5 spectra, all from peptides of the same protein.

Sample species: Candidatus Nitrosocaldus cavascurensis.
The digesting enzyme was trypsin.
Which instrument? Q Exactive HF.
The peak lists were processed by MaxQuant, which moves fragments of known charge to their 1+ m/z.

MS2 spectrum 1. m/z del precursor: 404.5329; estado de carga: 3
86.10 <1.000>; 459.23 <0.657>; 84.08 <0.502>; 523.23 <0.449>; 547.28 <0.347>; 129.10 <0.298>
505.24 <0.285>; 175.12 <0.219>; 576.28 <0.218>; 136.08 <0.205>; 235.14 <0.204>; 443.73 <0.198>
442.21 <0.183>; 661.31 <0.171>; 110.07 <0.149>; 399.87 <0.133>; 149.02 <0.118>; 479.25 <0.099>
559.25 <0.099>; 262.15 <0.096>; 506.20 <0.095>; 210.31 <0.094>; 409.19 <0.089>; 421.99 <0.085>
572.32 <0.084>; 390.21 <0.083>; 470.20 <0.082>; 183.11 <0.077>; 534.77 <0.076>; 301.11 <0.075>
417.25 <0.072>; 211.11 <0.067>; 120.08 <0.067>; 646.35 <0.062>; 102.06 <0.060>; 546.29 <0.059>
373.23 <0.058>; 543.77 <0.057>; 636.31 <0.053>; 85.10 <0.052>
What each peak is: 84.08: imm(K-NH3), 86.10: imm(L/I), 120.08: imm(F), 175.12: y1, 262.15: y2, 301.11: int NDA, 390.21: b3, 409.19: y3, 459.23: y4-CH4SO, 505.24: b4, 506.20: y4-NH3, 523.23: y4, 559.25: b5-NH3, 572.32: y5-CH4SO, 576.28: b5, 636.31: y5
Candidate: KFNDAINM[Oxidation]SR
Confidence in the match: secure, 99%

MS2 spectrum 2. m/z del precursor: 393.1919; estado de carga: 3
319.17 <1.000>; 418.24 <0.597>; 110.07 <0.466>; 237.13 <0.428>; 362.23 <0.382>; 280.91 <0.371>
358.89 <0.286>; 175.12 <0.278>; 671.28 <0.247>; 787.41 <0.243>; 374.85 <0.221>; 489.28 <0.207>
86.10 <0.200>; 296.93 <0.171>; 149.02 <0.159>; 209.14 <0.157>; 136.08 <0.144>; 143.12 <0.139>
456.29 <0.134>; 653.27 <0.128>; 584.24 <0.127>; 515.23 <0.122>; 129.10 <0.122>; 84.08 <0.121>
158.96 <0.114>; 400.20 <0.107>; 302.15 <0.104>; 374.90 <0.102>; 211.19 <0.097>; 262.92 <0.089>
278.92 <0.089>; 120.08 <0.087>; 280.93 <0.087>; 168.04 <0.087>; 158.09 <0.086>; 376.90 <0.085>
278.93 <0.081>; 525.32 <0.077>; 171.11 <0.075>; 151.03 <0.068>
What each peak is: 110.07: imm(H), 136.08: imm(Y), 143.12: int AV-CO, 158.09: y1-NH3, 171.11: int AV, 175.12: y1, 209.14: a2, 237.13: b2, 302.15: y3-NH3, 319.17: y3, 400.20: b3, 418.24: y4, 489.28: y5, 515.23: b4, 584.24: b5-H2O, 671.28: b6-H2O
Candidate: HVYDSSAVGSR
Confidence in the match: secure, 99%

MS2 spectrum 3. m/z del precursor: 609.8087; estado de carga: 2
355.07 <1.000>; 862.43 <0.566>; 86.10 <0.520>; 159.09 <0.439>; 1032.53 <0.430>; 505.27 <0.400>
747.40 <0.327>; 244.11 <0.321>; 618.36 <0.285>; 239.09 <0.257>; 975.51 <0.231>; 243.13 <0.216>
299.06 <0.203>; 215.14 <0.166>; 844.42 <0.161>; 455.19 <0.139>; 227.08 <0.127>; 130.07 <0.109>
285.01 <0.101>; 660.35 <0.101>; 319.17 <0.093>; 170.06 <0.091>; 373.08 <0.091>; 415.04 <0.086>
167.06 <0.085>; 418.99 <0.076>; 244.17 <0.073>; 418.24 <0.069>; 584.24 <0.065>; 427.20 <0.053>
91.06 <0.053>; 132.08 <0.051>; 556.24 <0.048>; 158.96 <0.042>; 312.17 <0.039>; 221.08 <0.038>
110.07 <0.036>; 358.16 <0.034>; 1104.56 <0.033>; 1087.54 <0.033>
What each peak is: 86.10: imm(L/I), 159.09: imm(W), 215.14: int EL-CO, 243.13: int EL, 244.11: b2, 319.17: y3, 358.16: int IDE, 418.24: y4, 505.27: y5, 618.36: y6, 747.40: y7, 844.42: y8-H2O, 862.43: y8, 975.51: y9, 1032.53: y10
Candidate: WGIDELSVSGR
Confidence in the match: secure, 99%

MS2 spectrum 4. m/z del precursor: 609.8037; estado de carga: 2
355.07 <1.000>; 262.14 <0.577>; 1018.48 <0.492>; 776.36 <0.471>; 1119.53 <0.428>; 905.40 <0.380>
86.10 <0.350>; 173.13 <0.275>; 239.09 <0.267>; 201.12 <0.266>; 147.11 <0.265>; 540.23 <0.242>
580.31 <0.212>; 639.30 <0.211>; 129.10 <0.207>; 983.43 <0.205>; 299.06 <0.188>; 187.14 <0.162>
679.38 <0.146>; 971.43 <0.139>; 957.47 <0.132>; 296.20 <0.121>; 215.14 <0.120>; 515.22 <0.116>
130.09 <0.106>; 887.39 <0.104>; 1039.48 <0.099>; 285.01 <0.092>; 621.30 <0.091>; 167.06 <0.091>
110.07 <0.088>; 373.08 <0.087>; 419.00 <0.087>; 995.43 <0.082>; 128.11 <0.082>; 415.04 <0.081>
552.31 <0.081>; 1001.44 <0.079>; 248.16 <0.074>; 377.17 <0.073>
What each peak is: 86.10: imm(L/I), 110.07: imm(H), 129.10: y1-H2O, 130.09: y1-NH3, 147.11: y1, 173.13: a2, 187.14: int TI-CO, 201.12: b2, 215.14: int TI, 262.14: y2, 296.20: b3-H2O, 377.17: y3, 515.22: int HVYD, 540.23: y4, 552.31: a5, 580.31: b5, 639.30: y5, 679.38: b6, 776.36: y6, 887.39: y7-H2O, 905.40: y7, 957.47: b8, 1018.48: y8, 1119.53: y9
Candidate: VTIEHVYDDK
Confidence in the match: secure, 99%

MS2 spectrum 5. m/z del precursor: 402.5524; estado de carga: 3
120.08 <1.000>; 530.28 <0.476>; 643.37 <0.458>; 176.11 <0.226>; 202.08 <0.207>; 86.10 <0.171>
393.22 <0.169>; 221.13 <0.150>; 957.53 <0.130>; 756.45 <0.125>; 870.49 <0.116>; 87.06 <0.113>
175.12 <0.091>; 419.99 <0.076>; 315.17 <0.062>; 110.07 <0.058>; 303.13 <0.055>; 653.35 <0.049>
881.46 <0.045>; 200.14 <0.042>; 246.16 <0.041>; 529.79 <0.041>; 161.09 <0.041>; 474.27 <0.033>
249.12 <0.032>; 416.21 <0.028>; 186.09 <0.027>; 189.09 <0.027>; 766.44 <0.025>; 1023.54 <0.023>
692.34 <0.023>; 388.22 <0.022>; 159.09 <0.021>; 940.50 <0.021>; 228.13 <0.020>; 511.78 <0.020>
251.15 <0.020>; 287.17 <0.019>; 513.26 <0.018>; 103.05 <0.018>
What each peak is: 86.10: imm(L/I), 87.06: imm(N), 110.07: imm(H), 120.08: imm(F), 161.09: int TS-CO, 175.12: y1, 189.09: int TS, 200.14: int NI-CO, 202.08: int SN, 221.13: a2, 228.13: int NI, 246.16: y2, 249.12: b2, 251.15: int LH, 303.13: int TSN, 315.17: int SNI, 393.22: y3, 416.21: int TSNI, 513.26: y4-NH3, 529.79: y9^2, 530.28: y4, 643.37: y5, 756.45: y6, 870.49: y7, 940.50: y8-NH3, 957.53: y8
Candidate: FTSNILHFAR
Confidence in the match: secure, 99%

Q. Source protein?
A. Putative adhesin (NCAV_1344, A0A2K5AS86).

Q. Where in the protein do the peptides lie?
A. FTSNILHFAR (96-105), KFNDAINMSR (416-425), WGIDELSVSGR (547-557), HVYDSSAVGSR (592-602), VTIEHVYDDK (735-744).

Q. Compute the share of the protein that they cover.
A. The covered part amounts to 52 of 1032 residues (5%).